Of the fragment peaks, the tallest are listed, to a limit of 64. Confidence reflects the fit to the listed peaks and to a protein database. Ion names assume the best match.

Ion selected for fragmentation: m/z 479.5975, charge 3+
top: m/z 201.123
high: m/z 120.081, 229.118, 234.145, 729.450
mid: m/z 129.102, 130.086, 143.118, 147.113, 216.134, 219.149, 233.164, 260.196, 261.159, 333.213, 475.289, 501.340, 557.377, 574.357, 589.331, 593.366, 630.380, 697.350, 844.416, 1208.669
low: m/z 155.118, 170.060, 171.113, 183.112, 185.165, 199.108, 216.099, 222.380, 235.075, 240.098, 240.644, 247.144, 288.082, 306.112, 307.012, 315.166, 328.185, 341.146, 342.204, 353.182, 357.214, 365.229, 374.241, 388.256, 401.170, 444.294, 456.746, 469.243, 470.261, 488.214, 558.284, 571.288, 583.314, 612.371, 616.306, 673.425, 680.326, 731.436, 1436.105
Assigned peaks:
120.081 → immonium F
129.102 → y1-H2O
130.086 → y1-NH3
147.113 → y1
201.123 → a2
216.134 → y2-H2O
219.149 → int FV-CO
229.118 → b2
233.164 → int FL-CO
234.145 → y2
240.644 → y4++
247.144 → int FV
261.159 → int FL
333.213 → y3
341.146 → int PEN
357.214 → b3
469.243 → int KPEN
488.214 → int PENF
583.314 → b5
593.366 → y5
680.326 → b6-NH3
697.350 → b6
844.416 → b7
1208.669 → y10
Top hit: DLKPENFLFVSK
Confidence: 99%
Mods: none; Molecular formula: C68H105N15O19; Precursor mass error: -0.3 ppm; Bonds covered: 9 of 11; Precursor neutral mass: 1435.771 Da; Order taken from the database: D1-L2, P4-E5

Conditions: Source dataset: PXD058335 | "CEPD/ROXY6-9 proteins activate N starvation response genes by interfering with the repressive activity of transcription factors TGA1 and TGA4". Sample species: Arabidopsis thaliana. Sample conditions: strain: Col-0; material: root; treatment: biotin 150 µM, 1 h; extract: streptavidin pull-down of biotinylated proteins. Digest: trypsin. Tandem mass spectra were obtained on Q Exactive HF. Fragment peaks have been charge-reduced to 1+ wherever their charge could be determined.